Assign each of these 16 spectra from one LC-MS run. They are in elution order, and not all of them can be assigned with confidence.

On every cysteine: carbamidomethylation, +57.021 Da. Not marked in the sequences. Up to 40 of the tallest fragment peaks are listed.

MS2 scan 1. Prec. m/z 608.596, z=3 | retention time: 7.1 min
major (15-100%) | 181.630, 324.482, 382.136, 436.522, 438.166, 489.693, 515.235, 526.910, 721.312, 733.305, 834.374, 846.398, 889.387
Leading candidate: MNHEQNSHIANDEER - tentative, 60%; else none of these - tentative, 40%
Peak identities: b8++ 489.693 | y12++ 721.312 | y6 733.305 | y7 846.398

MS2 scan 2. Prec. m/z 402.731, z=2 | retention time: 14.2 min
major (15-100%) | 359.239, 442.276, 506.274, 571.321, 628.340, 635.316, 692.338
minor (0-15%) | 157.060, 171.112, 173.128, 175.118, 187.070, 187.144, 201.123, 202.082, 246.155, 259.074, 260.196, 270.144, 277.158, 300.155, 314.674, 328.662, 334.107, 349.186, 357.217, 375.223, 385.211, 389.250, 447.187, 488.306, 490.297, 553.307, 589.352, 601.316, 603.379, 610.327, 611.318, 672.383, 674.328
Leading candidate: SNLTTLR - good, 90%
Protein match: Chromatin structure-remodeling complex protein RSC3 (RSC3, Q06639)
Taxon: Saccharomyces cerevisiae
Peak identities: y1 175.118 | b2 202.082 | y3 389.250 | y4 490.297 | y5 603.379
Another precursor seems to contribute: LGEM[Oxidation]IAR (2+), giving b2 171.112 | y2 246.155 | b3 300.155 | y3 359.239 | b4 447.187 | y4 506.274 | y5 635.316 | y6 692.338

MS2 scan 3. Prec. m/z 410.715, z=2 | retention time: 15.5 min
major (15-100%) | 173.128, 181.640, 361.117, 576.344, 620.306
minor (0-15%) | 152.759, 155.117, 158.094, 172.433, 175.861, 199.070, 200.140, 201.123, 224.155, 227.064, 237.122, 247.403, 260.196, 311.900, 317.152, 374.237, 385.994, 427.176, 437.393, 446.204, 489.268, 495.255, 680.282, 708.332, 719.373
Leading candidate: TVMDNIK - firm, 99%
Protein match: General transcription and DNA repair factor IIH subunit TFB1 (TFB1, P32776)
Taxon: Saccharomyces cerevisiae
Peak identities: a2 173.128 | b2 201.123 | y2 260.196 | int MDN 361.117 | y3 374.237 | y4 489.268 | y5 620.306 | y6 719.373

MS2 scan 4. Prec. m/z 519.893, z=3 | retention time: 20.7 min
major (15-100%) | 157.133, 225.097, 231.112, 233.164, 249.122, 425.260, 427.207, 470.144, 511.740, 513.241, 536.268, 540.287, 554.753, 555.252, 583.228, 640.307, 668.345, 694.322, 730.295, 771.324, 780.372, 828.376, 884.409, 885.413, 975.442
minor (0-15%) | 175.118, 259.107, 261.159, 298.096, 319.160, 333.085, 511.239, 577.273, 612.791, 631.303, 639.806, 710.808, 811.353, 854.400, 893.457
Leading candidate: HCGDIFCQDHLR - firm, 99%
Protein match: Glutamine sensor PIB2 (PIB2, P53191)
Taxon: Saccharomyces cerevisiae
Peak identities: y1 175.118 | b2 298.096 | int CGD 333.085 | y3 425.260 | b4 470.144 | y4 540.287 | b5 583.228 | y5 668.345 | y11++ 710.808 | b6 730.295 | y6-NH3 811.353 | y6 828.376 | y7 975.442

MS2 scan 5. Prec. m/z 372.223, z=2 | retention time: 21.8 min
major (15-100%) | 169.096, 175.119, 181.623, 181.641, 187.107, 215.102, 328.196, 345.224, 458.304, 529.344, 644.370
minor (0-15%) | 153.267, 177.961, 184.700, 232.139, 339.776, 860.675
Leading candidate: VDALLGR - firm, 99%
Protein match: Metal resistance protein YCF1 (YCF1, P39109)
Taxon: Saccharomyces cerevisiae
Peak identities: y1 175.119 | a2 187.107 | b2 215.102 | y2 232.139 | y3-NH3 328.196 | y3 345.224 | y4 458.304 | y5 529.344 | y6 644.370

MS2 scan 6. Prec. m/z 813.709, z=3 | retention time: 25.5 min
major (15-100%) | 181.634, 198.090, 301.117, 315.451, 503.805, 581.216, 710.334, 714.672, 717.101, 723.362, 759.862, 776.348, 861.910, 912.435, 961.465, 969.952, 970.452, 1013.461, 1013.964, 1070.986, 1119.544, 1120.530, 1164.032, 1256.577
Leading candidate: LGENSDTGFVYHSATHSSSSLSR - good, 90%
Protein match: Vacuolar cation-transporting ATPase YPK9 (YPK9, Q12697)
Taxon: Saccharomyces cerevisiae
Peak identities: y13++ 710.334 | y7 723.362 | y14++ 759.862 | y16++ 861.910 | y17++ 912.435 | y9 961.465 | y18++ 969.952 | y18++ iso1 970.452 | y19++ 1013.461 | y11 1119.544 | y12 1256.577

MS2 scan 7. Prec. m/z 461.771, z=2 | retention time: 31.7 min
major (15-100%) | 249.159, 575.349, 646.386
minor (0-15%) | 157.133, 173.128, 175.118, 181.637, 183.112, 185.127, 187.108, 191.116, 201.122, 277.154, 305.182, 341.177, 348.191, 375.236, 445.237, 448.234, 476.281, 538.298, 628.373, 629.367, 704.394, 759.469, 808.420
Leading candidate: YIALSSIR - firm, 99%
Protein match: Calcium permeable stress-gated cation channel 1 (CSC1, Q06538)
Taxon: Saccharomyces cerevisiae
Peak identities: int IA-CO 157.133 | int LS-CO 173.128 | y1 175.118 | int LS-H2O 183.112 | int IA 185.127 | int LS 201.122 | a2 249.159 | b2 277.154 | b3 348.191 | y3 375.236 | y4-NH3 445.237 | y5 575.349 | y6-H2O 628.373 | y6 646.386 | y7 759.469

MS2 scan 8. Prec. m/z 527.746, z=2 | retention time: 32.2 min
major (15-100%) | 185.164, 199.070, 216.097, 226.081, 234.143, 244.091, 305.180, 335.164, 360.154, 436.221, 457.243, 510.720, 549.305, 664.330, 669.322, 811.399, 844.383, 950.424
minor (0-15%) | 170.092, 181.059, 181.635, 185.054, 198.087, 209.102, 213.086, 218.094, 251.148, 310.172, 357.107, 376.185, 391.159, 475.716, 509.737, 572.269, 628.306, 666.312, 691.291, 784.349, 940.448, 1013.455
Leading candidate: NEFDIMASK - firm, 99%
Protein match: Glucosidase 2 subunit beta (GTB1, Q04924)
Taxon: Saccharomyces cerevisiae
Peak identities: a2 216.097 | b2-H2O 226.081 | y2 234.143 | b2 244.091 | y3 305.180 | int DIM 360.154 | int FDI 376.185 | b3 391.159 | y4 436.221 | y5 549.305 | y6 664.330 | y7 811.399 | y8 940.448

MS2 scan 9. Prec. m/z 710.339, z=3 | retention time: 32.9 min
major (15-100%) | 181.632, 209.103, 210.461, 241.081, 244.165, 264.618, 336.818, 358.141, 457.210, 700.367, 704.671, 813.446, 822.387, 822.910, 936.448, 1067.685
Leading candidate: QEDLDENSKQELPMEVPK - good, 90%
Protein match: Bromodomain-containing factor 1 (BDF1, P35817)
Taxon: Saccharomyces cerevisiae
Peak identities: b2-NH3 241.081 | y2 244.165 | int PME 358.141 | int PMEV 457.210 | y6 700.367 | p-NH3+++ 704.671 | y7 813.446 | y14++ 822.387 | y16++ 936.448

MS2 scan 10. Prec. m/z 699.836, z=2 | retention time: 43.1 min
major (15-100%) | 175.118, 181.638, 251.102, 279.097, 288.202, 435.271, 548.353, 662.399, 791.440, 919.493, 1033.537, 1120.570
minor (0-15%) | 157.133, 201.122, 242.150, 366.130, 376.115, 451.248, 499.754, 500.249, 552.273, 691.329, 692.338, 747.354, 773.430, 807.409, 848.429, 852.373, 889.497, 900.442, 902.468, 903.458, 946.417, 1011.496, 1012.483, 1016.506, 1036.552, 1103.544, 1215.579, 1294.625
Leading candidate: DYSNQENLFLR - firm, 99%
Protein match: SAGA complex/NuA4 acetyltransferase complex subunit TRA1 (TRA1, P38811)
Taxon: Saccharomyces cerevisiae
Peak identities: y1 175.118 | a2 251.102 | b2 279.097 | y2 288.202 | b3 366.130 | y3 435.271 | y7-H2O++ 451.248 | y4 548.353 | y9-NH3++ 552.273 | y5 662.399 | y6-H2O 773.430 | y6 791.440 | y7-NH3 902.468 | y7 919.493 | y8-NH3 1016.506 | y8 1033.537 | y9-NH3 1103.544 | y9 1120.570

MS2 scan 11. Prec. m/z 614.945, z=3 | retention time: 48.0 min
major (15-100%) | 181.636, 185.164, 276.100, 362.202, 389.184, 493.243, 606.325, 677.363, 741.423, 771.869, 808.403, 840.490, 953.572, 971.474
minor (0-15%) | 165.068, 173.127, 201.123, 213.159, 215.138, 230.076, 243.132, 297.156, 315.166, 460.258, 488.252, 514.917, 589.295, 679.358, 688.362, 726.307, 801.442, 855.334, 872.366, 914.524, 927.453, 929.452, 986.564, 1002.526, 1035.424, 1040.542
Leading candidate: VIDNADDEYMALMSQK - good, 90%
Protein match: Calcium channel YVC1 (YVC1, Q12324)
Taxon: Saccharomyces cerevisiae
Peak identities: a2 185.164 | b2 213.159 | int DN 230.076 | y3 362.202 | y4 493.243 | y5-NH3 589.295 | y5 606.325 | y6 677.363 | y7 808.403 | b8-NH3 855.334 | b8 872.366 | y8 971.474 | b9 1035.424
Another precursor seems to contribute: NSLIIVDELGR (2+), giving b3 315.166 | y6 688.362 | y7 801.442 | y8 914.524

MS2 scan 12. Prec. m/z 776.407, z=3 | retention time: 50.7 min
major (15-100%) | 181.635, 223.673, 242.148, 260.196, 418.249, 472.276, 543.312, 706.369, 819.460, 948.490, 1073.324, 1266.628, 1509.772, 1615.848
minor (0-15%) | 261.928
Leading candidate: IQDNLKPVDENLEIYAPDLK - good, 90%
Protein match: Glycerol-3-phosphate O-acyltransferase 2 (GPT2, P36148)
Taxon: Saccharomyces cerevisiae
Peak identities: b2 242.148 | y2 260.196 | y4 472.276 | y5 543.312 | y6 706.369 | y7 819.460 | y8 948.490 | b11 1266.628

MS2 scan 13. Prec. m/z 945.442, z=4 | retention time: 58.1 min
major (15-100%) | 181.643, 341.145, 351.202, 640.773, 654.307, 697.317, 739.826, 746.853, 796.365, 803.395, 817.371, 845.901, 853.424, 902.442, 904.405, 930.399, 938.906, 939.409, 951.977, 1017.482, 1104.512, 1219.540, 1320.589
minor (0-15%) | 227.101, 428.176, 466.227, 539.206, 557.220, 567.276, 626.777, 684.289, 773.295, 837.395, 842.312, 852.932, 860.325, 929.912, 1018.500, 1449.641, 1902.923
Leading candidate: TPHQWEYGDHGGILVLVPENSETDSISYSTDFGK - good, 90%
Protein match: Vacuolar protein sorting/targeting protein VPS10 (PEP1, P32319)
Taxon: Saccharomyces cerevisiae
Peak identities: int PE 227.101 | int PEN 341.145 | y3 351.202 | int PENS 428.176 | y4 466.227 | int PENSE 557.220 | y5 567.276 | y6 654.307 | b13++ 739.826 | b14++ 796.365 | y7 817.371 | b15-NH3++ 837.395 | b15++ 845.901 | b16++ 902.442 | y8 904.405 | y17-NH3++ 930.399 | y17++ 938.906 | y17++ iso1 939.409 | b17++ 951.977 | y9 1017.482 | y10 1104.512 | y11 1219.540 | y12 1320.589 | y13 1449.641

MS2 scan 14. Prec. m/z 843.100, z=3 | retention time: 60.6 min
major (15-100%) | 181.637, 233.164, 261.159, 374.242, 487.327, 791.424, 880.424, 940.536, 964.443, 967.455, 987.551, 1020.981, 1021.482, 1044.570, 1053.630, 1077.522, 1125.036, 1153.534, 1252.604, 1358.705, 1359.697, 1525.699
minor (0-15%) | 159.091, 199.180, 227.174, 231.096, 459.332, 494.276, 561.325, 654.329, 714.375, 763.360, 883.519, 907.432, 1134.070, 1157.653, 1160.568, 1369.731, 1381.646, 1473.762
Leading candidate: LFLLLDSSIGSEVWSPENQHQK - firm, 99%
Protein match: Cell morphogenesis protein PAG1 (TAO3, P40468)
Taxon: Saccharomyces cerevisiae
Peak identities: immonium W 159.091 | int LL-CO 199.180 | int LL 227.174 | a2 233.164 | b2 261.159 | b3 374.242 | a4 459.332 | b4 487.327 | y5 654.329 | y13++ 763.360 | y7 880.424 | y17++ 964.443 | y8 967.455 | y18++ 1020.981 | y18++ iso1 1021.482 | y19++ 1077.522 | y20++ 1134.070 | y9 1153.534 | y10 1252.604 | y11 1381.646 | y13 1525.699

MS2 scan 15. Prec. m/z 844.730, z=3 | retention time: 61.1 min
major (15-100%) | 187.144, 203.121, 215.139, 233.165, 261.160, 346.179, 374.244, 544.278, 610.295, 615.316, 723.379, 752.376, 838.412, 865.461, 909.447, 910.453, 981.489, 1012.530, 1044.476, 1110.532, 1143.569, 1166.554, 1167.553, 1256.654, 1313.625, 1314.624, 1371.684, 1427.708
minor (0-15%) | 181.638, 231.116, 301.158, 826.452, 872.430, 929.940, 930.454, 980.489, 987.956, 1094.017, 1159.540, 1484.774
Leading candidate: TLMVNDDGSDLDIMFIHASFYK - firm, 99%
Protein match: Alpha-1,2-mannosyltransferase MNN5 (MNN5, P46982)
Taxon: Saccharomyces cerevisiae
Peak identities: a2 187.144 | int MV-CO 203.121 | b2 215.139 | int MV 231.116 | int FI-CO 233.165 | int FI 261.160 | b3 346.179 | y4 544.278 | y5 615.316 | y6 752.376 | y7 865.461 | y15++ 872.430 | y16++ 929.940 | y8 1012.530 | y18++ 1044.476 | y19++ 1094.017 | y9 1143.569 | y20++ 1159.540 | y10 1256.654 | y11 1371.684 | y12 1484.774

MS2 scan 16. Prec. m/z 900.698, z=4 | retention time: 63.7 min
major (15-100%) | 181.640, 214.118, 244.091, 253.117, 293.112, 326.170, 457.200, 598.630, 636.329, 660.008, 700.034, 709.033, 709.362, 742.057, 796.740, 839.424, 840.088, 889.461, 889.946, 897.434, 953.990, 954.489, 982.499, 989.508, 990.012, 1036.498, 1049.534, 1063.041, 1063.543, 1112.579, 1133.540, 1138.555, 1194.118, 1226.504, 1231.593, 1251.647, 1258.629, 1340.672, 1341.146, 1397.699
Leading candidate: TLHSVNEHVDVPGHLSAIAFVYEYIVNVNEYA - good, 90%
Protein match: Carboxypeptidase S (CPS1, P27614)
Taxon: Saccharomyces cerevisiae
Peak identities: int VN 214.118 | int NE 244.091 | y2 253.117 | int YE 293.112 | int NVNE 457.200 | b17+++ 598.630 | b18+++ 636.329 | b19+++ 660.008 | b20+++ 709.033 | b20+++ iso1 709.362 | b21+++ 742.057 | b23+++ 839.424 | b17++ 897.434 | b18++ 953.990 | b18++ iso1 954.489 | b19++ 989.508 | b19++ iso1 990.012 | b20++ 1063.041 | b20++ iso1 1063.543 | b21++ 1112.579 | b22++ 1194.118 | b11 1231.593 | b23++ 1258.629

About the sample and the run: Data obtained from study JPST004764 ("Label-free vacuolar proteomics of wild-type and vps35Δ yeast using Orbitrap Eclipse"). Taxonomy: Saccharomyces cerevisiae. The study asks which proteins, especially retromer cargoes, accumulate in the vacuole when the retromer subunit Vps35 is missing. Vacuoles were isolated from wild-type and vps35 deletion budding yeast grown to stationary phase and compared by label-free proteomics. The sample: strain: BY4741; material: isolated vacuoles; genotype: vps35 deletion; time: stationary phase. Digestion of the proteins employed trypsin. Recorded with HCD fragmentation (instrument: Orbitrap Eclipse).